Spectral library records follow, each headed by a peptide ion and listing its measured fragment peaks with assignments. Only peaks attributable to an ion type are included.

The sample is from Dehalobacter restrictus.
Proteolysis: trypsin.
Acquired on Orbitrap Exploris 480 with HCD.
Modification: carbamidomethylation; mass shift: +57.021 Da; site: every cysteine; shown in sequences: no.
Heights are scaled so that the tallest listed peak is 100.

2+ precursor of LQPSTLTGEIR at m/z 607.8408
> '157.097','4' = internal PS-CO
> '167.081','1' = internal PS-H2O
> '175.119','4' = y1
> '185.092','5' = internal PS
> '187.144','1' = internal TL-CO
> '197.129','1' = internal TL-H2O
> '214.155','2' = a2
> '215.139','2' = internal TL
> '225.124','11' = b2-NH3
> '242.150','20' = b2
> '268.130','4' = internal PST-H2O
> '286.140','3' = internal PST
> '288.203','7' = y2
> '386.222','4' = y7-H2O++
> '399.222','1' = internal PSTL
> '474.267','5' = y4
> '478.264','2' = y9-H2O++
> '487.269','13' = y9++
> '542.293','3' = y10-H2O++
> '575.315','12' = y5
> '688.398','7' = y6
> '789.446','13' = y7
> '858.470','1' = y8-H2O
> '876.477','15' = y8
> '955.522','3' = y9-H2O
> '973.530','100' = y9
> '1084.563','3' = y10-NH3
Est. probability: 99%

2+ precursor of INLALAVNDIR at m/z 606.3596
> '143.118','7' = internal AV-CO
> '157.133','8' = internal LA-CO
> '158.092','2' = y1-NH3
> '171.113','5' = internal AV
> '175.119','16' = y1
> '185.128','9' = internal LA
> '200.139','16' = a2
> '211.108','13' = b2-NH3
> '228.135','100' = b2
> '256.166','3' = internal ALA
> '271.177','3' = y2-NH3
> '288.203','57' = y2
> '298.213','4' = internal LAL
> '299.172','16' = internal NLA
> '329.145','2' = internal VND
> '341.218','29' = b3
> '384.260','2' = a4
> '395.229','6' = b4-NH3
> '403.229','2' = y3
> '412.256','12' = b4
> '500.247','4' = y4-NH3
> '517.273','9' = y4
> '616.341','26' = y5
> '670.351','3' = y6-NH3
> '687.378','64' = y6
> '783.438','2' = y7-NH3
> '800.462','75' = y7
> '854.472','2' = y8-NH3
> '871.499','69' = y8
> '984.583','38' = y9
> '1098.626','12' = y10
Est. probability: 99%

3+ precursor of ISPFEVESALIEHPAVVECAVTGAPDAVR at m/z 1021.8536
> '110.071','23' = imm. H
> '120.081','18' = imm. F
> '157.097','7' = internal SP-CO
> '173.128','21' = a2
> '175.119','17' = y1
> '185.092','7' = internal SP
> '201.123','20' = b2
> '217.134','74' = internal PF-CO
> '245.129','59' = internal PF
> '268.166','8' = internal PAV
> '277.118','12' = internal FE
> '280.166','7' = b3-H2O
> '332.161','10' = internal SPF
> '345.225','29' = y3
> '374.171','95' = internal PFE
> '445.244','15' = b4
> '461.203','24' = internal SPFE
> '473.239','37' = internal PFEV
> '557.305','45' = y5
> '574.287','14' = b5
> '602.282','23' = internal PFEVE
> '628.342','16' = y6
> '673.357','8' = b6
> '685.362','65' = y7
> '689.314','14' = internal PFEVES
> '786.410','100' = y8
> '806.411','12' = y16++
> '865.936','13' = y17-H2O++
> '874.942','23' = y17++
> '885.478','44' = y9
> '939.461','9' = y18++
> '956.516','30' = y10
> '996.004','14' = y19++
> '1052.546','19' = y20++
> '1088.064','18' = y21++
> '1116.547','37' = y11
> '1131.580','40' = y22++
> '1187.096','11' = y23-H2O++
> '1196.102','52' = y23++
> '1301.153','7' = y25-H2O++
> '1310.157','37' = y25++
> '1344.657','31' = y13
> '1383.693','19' = y26++
> '1432.219','16' = y27++
> '1443.726','10' = y14
> '1514.764','8' = y15
> '1611.814','68' = y16
> '1748.876','10' = y17
Est. probability: 99%

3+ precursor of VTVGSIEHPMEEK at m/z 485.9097
> '110.071','13' = imm. H
> '129.102','14' = y1-H2O
> '130.086','9' = y1-NH3
> '147.113','12' = y1
> '157.097','7' = internal VG
> '173.128','100' = a2
> '183.113','16' = b2-H2O
> '201.123','39' = b2
> '226.119','4' = internal VGS-H2O
> '229.101','2' = internal PM
> '235.119','2' = internal HP
> '243.134','3' = internal IE
> '244.129','6' = internal VGS
> '249.098','2' = internal EH-H2O
> '258.145','15' = y2-H2O
> '267.109','5' = internal EH
> '276.156','12' = y2
> '282.182','3' = b3-H2O
> '358.143','5' = internal PME
> '385.678','3' = y6++
> '387.188','8' = y3-H2O
> '405.198','4' = y3
> '450.200','3' = y7++
> '495.202','2' = internal EHPM
> '506.743','5' = y8++
> '536.238','6' = y4
> '541.253','4' = y9-H2O++
> '550.257','9' = y9++
> '569.763','9' = y10-H2O++
> '578.768','27' = y10++
> '615.281','4' = y5-H2O
> '619.295','2' = y11-H2O++
> '628.303','10' = y11++
> '633.291','62' = y5
> '678.827','2' = y12++
> '752.339','13' = y6-H2O
> '770.349','23' = y6
> '881.381','13' = y7-H2O
> '899.392','17' = y7
> '1012.482','6' = y8
> '1081.496','2' = y9-H2O
> '1099.508','6' = y9
> '1138.512','3' = y10-H2O
> '1156.529','28' = y10
Est. probability: 99%